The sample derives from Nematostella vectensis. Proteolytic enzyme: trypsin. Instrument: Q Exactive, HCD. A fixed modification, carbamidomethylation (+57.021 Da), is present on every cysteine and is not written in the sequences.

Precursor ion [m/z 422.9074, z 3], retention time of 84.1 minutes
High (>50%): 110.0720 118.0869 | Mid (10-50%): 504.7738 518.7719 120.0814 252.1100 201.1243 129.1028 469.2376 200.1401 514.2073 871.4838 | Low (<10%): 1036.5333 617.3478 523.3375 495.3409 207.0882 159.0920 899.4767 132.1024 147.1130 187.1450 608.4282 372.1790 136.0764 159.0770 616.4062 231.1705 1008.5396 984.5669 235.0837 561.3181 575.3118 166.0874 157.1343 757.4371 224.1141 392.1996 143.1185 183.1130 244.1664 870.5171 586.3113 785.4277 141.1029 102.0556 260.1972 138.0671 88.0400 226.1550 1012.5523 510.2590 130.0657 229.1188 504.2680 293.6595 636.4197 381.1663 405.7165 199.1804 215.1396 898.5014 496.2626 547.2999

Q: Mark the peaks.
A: y1 = 118.0869, y2 = 231.1705, b2 = 252.1100, b4 = 514.2073, b6++ = 392.1996, b8++ = 469.2376, b9 = 1036.5333, b9++ = 518.7719, b10++ = 575.3118, b2-NH3 = 235.0837, b3-H2O = 381.1663, b9-NH3++ = 510.2590, a2 = 224.1141, a9 = 1008.5396, internal DL-CO = 201.1243, internal DL = 229.1188, immonium D = 88.0400, immonium H = 110.0720, immonium F = 120.0814

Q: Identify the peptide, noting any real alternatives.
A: {"HNFDLRPGVIV": "99%"}

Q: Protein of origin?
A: S-adenosylmethionine synthase (NEMVEDRAFT_v1g233095, A7SEP6), residues 344 to 354.

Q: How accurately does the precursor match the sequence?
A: Compared with the calculated m/z (422.9033), the error amounts to +9.7 ppm.

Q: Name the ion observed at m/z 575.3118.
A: m/z 575.3118 is b10++: the first 10 residues (HNFDLRPGVI), charge 2+.

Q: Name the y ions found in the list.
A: y1 and y2.